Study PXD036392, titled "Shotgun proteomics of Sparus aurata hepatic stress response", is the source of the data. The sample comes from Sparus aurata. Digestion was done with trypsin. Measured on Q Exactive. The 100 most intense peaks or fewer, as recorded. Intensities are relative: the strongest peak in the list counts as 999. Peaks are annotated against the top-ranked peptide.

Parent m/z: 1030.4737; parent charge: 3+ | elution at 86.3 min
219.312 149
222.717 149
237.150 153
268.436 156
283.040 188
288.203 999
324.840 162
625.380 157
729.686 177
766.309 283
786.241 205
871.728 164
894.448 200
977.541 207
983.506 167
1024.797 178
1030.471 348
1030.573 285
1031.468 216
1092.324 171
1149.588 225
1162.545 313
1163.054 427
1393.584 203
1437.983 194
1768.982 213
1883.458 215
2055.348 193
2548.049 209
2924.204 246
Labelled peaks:
288.20 y2
977.54 y9
1149.59 y11
1162.55 y23^2
766.31 b7
1024.80 p-NH3^3
1030.47 p^3
1163.05 y23^2 iso1
Proposed peptide: [+42.0106]-ANNTADHPPGNSVAEGNHDGDFGVTVADLR
P(correct): 0.60
Other possibilities: nothing close